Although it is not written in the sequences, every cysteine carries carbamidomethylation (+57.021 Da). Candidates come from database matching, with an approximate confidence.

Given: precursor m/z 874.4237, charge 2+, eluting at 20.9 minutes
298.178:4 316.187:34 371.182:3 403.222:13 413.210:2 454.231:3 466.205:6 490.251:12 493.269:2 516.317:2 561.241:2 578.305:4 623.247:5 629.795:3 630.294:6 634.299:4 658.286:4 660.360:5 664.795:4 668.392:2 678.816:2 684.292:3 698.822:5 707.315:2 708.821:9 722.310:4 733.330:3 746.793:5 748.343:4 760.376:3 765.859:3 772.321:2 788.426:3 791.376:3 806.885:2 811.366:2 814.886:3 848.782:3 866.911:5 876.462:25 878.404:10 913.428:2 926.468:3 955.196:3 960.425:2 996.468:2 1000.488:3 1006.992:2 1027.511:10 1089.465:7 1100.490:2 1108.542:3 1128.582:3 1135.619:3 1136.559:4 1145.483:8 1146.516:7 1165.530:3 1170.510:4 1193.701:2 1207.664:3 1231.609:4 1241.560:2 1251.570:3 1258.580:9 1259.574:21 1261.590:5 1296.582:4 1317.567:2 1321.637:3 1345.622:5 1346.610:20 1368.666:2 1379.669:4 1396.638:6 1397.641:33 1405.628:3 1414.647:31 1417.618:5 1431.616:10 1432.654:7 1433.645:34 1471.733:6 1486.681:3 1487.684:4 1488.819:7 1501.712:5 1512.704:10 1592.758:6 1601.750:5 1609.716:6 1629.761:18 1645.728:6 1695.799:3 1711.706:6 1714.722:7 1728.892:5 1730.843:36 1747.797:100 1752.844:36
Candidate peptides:
#1 VYACEVTHQGLSSPVT (0.99)
Modifications: only the fixed ones
Formula: C75H118N20O26S
Theoretical neutral mass: 1746.8247 Da
Mass error: +4.7 ppm
Explained intensity: 28%
Bond coverage: 10 of 15
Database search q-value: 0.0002
Peaks accounted for:
mz,ion
316.187,y3
403.222,y4
490.251,y5
660.360,y7
788.426,y8
1414.647,y13
623.247,b5
722.310,b6
960.425,b8
1145.483,b10
1258.580,b11
629.795,b11++
1345.622,b12
1432.654,b13
814.886,b15++
298.178,y3-H2O
454.231,y9-H2O++
1108.542,y11-NH3
1396.638,y13-H2O
1397.641,y13-NH3
698.822,y13-H2O++
1241.560,b11-NH3
664.795,b12-NH3++
1512.704,b14-NH3

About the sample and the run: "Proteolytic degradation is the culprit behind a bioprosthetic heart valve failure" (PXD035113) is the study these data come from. The specimen is from Homo sapiens. Enzyme used for proteolysis: trypsin. The experiment used maXis as its mass spectrometer.